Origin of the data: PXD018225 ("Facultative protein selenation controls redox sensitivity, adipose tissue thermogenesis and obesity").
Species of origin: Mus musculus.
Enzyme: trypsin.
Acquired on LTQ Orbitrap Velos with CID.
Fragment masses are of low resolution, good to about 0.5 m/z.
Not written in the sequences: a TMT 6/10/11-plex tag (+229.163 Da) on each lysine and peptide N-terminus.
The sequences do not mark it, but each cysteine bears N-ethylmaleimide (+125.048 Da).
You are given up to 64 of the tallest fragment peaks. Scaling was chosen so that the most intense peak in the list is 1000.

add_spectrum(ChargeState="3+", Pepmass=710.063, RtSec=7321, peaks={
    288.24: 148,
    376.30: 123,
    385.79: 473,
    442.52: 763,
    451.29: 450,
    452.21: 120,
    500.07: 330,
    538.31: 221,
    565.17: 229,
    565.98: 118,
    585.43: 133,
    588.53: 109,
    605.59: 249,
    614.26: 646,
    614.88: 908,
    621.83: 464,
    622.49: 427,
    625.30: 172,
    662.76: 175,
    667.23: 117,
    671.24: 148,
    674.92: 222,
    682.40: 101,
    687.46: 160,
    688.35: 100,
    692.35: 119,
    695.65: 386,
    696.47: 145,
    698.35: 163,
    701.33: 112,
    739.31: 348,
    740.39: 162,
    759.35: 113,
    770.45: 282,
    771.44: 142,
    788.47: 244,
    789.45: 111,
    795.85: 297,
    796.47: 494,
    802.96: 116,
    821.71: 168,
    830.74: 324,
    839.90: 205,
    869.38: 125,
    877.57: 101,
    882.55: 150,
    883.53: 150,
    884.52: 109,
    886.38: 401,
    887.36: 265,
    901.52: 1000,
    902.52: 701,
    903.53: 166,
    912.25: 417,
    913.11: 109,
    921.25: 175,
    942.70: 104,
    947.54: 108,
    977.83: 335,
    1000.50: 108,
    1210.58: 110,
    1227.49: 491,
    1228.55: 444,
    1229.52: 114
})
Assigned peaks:
y2: 288.24
y3: 451.29
y4: 538.31
y5: 625.30
y6: 739.31
y7: 886.38
y10: 1227.49
y10^2: 614.26
y11^2: 671.24
y14^2: 821.71
b5: 687.46
b6: 788.47
b7: 901.52
b10^2: 621.83
b11^2: 695.65
b13^2: 795.85
b14^2: 839.90
b16^2: 977.83
y7-17: 869.38
b6-18: 770.45
b7-18: 883.53
b8^2 or y8^2: 500.07
b15^2 or y16^2: 921.25
y3 13C: 452.21
y6 13C: 740.39
b6-18 13C: 771.44
b6 13C: 789.45
b7-18 13C: 884.52
y7 13C: 887.36
b7 13C: 902.52
y10 13C: 1228.55
Peptide: GVTTVTLPMIFNSSYLR, probability 0.99
Formula: C94[13C]4H159N22[15N]O27S
Theoretical neutral mass: 2127.1601 Da
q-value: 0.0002
Protein match: E3 ubiquitin-protein ligase MYCBP2 (Mycbp2, Q7TPH6)
Position in protein: 4210-4226
Order taken from the database: G1-T3, T4-V5, P8-I10